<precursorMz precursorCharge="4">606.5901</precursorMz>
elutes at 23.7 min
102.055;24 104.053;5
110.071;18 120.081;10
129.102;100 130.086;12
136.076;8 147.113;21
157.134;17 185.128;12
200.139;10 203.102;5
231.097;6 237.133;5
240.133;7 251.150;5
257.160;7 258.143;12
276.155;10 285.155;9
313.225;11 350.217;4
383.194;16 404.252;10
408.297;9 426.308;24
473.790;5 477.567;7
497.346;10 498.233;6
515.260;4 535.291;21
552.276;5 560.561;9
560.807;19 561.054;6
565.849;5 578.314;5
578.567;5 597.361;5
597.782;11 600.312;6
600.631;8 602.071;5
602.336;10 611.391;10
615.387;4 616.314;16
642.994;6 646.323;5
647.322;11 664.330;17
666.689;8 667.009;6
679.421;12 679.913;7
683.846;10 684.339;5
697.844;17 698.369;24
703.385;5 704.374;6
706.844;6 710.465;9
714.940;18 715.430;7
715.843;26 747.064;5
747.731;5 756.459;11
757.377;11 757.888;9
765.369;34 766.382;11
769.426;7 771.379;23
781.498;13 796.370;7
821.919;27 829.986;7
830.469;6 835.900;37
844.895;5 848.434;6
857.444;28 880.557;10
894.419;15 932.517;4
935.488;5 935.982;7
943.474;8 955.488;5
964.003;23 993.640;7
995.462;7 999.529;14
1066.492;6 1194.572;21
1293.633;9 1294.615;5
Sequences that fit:
1) LAKLAGGVAVIHVGAATETEMKEK | almost certain, 99%
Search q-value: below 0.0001; Protein: Chaperonin GroEL (groEL, B2UKV8); Species: Akkermansia muciniphila; Precursor neutral mass: 2422.331 Da
Matched peaks: imm. E 102.055, imm. M 104.053, imm. H 110.071, y1-H2O 129.102, y1-NH3 130.086, y1 147.113, a2 157.134, b2 185.128, AK internal 200.139, TE-CO internal 203.102, TE internal 231.097, HV internal 237.133, IH internal 251.150, y2-H2O 258.143, y2 276.155, AGGV internal 285.155, b3 313.225, VIH internal 350.217, y6++ 383.194, y3 404.252, b4-H2O 408.297, b4 426.308, y13+++ 477.567, b5 497.346, y8++ 498.233, y14+++ 515.260, y4 535.291, y22++++ 560.561, y22++++ isotope 560.807, y22++++ 2nd isotope 561.054, b12++ 565.849, y23++++ 578.314, y23++++ isotope 578.567, y11++ 597.782, precursor-NH3++++ 602.336, b7 611.391, b13++ 615.387, y19+++ 642.994, y5-H2O 646.323, y12++ 647.322, y5 664.330, y20+++ 666.689, b15++ 679.421, y21+++ 704.374, y13-H2O++ 706.844, b8 710.465, b16++ 714.940, y13++ 715.843, y22+++ 747.064, b17-H2O++ 756.459, y6 765.369, b9 781.498, y15++ 821.919, b18++ 829.986, y16-H2O++ 848.434, y16++ 857.444, b10 880.557, y7 894.419, y18++ 935.488, y18++ isotope 935.982, y19-NH3++ 955.488, y19++ 964.003, b11 993.640, y8 995.462, y20++ 999.529, y9 1066.492, y11 1194.572, y12 1293.633

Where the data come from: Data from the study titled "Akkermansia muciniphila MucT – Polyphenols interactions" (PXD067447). Species of origin: Akkermansia muciniphila ATCC BAA-835. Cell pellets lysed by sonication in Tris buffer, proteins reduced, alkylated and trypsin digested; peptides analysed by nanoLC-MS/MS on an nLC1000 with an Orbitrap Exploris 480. enzyme=trypsin. The instrument was Orbitrap Exploris 480, and the fragmentation method was HCD.